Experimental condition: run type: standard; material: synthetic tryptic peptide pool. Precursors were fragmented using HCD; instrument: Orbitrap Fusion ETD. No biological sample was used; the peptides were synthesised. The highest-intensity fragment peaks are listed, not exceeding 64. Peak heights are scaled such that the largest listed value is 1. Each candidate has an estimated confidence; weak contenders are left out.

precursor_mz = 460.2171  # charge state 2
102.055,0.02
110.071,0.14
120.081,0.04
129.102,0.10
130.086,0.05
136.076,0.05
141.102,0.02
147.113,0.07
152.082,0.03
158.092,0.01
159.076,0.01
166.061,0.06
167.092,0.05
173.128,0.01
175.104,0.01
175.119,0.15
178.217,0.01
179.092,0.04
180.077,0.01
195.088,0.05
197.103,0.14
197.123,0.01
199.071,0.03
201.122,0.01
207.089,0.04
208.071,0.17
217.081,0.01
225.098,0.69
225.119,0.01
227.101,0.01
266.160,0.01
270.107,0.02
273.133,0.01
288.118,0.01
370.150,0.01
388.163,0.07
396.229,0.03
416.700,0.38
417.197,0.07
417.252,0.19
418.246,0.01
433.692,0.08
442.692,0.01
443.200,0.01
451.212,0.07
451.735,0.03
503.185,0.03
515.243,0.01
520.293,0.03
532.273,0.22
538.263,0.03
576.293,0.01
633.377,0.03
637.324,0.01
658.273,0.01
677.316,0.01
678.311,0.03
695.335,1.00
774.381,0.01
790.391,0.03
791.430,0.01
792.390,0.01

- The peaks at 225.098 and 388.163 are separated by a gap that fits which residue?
  The peaks are 163.065 apart, matching tyrosine (Y) with residue mass 163.063.

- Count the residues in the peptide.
  7 residues long.

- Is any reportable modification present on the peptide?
  No reportable modification.

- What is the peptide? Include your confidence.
  SHYDLER
Chance of being right: 99%

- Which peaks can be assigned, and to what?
  * 175.119 = y1
* 532.273 = y4
* 695.335 = y5
* 416.700 = y6²⁺
* 225.098 = b2
* 388.163 = b3
* 503.185 = b4
* 158.092 = y1-NH3
* 515.243 = y4-NH3
* 678.311 = y5-NH3
* 207.089 = b2-H2O
* 370.150 = b3-H2O
* 197.103 = a2
* 451.212 = precursor-H2O²⁺
* 102.055 = imm. E
* 110.071 = imm. H
* 136.076 = imm. Y
* 417.197 = y6²⁺ 13C